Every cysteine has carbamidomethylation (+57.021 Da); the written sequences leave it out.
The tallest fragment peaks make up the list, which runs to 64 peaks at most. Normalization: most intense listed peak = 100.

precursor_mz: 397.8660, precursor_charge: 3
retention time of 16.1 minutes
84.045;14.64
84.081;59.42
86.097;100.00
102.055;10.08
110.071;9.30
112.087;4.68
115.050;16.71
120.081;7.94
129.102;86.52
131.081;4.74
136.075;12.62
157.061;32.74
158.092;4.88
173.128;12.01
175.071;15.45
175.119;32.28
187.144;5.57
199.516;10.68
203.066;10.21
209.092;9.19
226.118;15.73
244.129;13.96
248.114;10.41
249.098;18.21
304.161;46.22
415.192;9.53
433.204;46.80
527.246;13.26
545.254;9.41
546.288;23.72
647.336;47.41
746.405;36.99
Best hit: SDDKVTLEER
How sure: very high, 99%
Elemental formula: C48H82N14O21
Monoisotopic mass: 1190.5779 Da
Bonds covered: 7 of 9
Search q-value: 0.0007
Residues the ladder does not order: S1-D2, D3-K4
What each peak is:
84.045;14.64 = immonium E-18
84.081;59.42 = immonium K-17
86.097;100.00 = immonium L/I
102.055;10.08 = immonium E
110.071;9.30 = ?
112.087;4.68 = immonium R-17
115.050;16.71 = ?
120.081;7.94 = ?
129.102;86.52 = ?
131.081;4.74 = ?
136.075;12.62 = ?
157.061;32.74 = ?
158.092;4.88 = y1-17
173.128;12.01 = ?
175.071;15.45 = a2
175.119;32.28 = y1
187.144;5.57 = ?
199.516;10.68 = ?
203.066;10.21 = b2
209.092;9.19 = ?
226.118;15.73 = ?
244.129;13.96 = DK internal
248.114;10.41 = ?
249.098;18.21 = ?
304.161;46.22 = y2
415.192;9.53 = y3-18
433.204;46.80 = y3
527.246;13.26 = b5-18
545.254;9.41 = b5
546.288;23.72 = y4
647.336;47.41 = y5
746.405;36.99 = y6

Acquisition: The sample material stems from Homo sapiens. Quantitative label-free proteomics of neutrophil extracellular trap (NET) proteins released by ultra-pure neutrophils stimulated with PMA (NOX2-dependent) or the calcium ionophore A23187 (NOX2-independent) for 4 h. These runs hold NETs from three healthy donors, each stimulated with both agonists; the wider study also compares rheumatoid arthritis and lupus neutrophils. Conditions of this sample: material: neutrophil extracellular trap proteins (nuclease-released); treatment: PMA (phorbol 12-myristate 13-acetate); dose: 50 nM; time: 4 h stimulation; medium: RPMI 1640 with 2% human AB serum. The proteins had been digested by trypsin. Spectra from Q Exactive.